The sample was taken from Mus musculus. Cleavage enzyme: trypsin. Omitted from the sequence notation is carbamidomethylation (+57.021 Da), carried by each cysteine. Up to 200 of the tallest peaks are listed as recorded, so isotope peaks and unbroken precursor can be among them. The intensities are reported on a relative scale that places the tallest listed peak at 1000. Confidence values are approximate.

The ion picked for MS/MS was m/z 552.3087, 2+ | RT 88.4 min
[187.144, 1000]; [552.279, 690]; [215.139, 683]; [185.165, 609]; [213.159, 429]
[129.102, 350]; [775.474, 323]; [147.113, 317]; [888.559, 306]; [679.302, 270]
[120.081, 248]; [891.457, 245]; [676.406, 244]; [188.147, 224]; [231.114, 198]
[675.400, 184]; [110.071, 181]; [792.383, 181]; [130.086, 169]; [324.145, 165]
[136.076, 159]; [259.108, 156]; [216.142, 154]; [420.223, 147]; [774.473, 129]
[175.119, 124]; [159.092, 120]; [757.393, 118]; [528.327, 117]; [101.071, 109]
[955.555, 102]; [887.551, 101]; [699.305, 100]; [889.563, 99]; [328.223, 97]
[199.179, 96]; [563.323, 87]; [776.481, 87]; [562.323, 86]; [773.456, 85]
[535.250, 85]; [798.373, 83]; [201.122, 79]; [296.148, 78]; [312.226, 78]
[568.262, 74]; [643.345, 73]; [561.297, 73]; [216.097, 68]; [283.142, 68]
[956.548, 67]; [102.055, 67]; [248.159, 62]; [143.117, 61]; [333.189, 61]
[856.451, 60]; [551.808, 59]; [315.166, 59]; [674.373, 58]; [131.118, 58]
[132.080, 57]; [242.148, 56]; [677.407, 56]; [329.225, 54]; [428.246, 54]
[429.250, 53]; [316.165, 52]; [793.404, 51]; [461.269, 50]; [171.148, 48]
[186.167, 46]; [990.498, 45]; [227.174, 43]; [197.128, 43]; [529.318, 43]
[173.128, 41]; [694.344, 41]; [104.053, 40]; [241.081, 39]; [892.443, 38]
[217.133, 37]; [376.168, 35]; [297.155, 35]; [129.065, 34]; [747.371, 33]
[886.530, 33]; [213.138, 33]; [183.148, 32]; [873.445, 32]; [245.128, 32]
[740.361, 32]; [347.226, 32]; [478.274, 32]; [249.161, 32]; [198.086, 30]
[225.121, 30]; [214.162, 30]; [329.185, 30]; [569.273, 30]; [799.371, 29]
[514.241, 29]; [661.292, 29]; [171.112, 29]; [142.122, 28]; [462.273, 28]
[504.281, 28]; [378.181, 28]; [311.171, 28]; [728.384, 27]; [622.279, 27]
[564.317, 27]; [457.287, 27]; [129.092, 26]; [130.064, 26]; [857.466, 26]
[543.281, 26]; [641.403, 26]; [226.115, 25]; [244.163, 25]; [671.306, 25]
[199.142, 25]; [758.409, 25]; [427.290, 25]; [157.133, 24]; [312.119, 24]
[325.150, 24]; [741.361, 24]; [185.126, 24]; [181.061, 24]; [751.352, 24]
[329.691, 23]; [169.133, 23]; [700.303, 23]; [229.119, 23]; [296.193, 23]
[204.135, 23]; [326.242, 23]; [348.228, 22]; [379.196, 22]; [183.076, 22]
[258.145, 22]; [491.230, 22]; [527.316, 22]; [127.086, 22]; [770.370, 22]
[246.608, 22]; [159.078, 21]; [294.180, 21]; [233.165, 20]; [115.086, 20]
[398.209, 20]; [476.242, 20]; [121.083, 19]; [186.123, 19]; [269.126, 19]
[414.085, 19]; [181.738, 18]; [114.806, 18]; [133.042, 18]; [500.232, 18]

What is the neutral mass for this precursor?
Result 1102.603 Da; calc: (m/z − 1.00728) × 2.

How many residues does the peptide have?
10 residues in total.

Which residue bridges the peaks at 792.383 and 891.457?
They sit 99.074 apart, and that matches valine (V) (residue mass 99.068).

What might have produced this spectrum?
IVVLGSN[Deamidated]SWK (near certain)

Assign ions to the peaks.
y1+ +K 147.113, y2+ +W 333.189, y3+ +S 420.223, y4+ +N[Deamidated] 535.250, y5+ +S 622.279, y6+ +G 679.302, y7+ +L 792.383, y8+ +V 891.457, b2+ +IV 213.159, b3+ +V 312.226, y1-H2O+ 129.102, y1-NH3+ 130.086, y2-NH3+ 316.165, y6-H2O+ 661.292, y8-H2O+ 873.445, a2+ 185.165, internal LGS 258.145, immonium W 159.092, a2+ isotope 186.167, b2+ isotope 214.162

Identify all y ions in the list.
y1, y2, y3, y4, y5, y6, y7 and y8.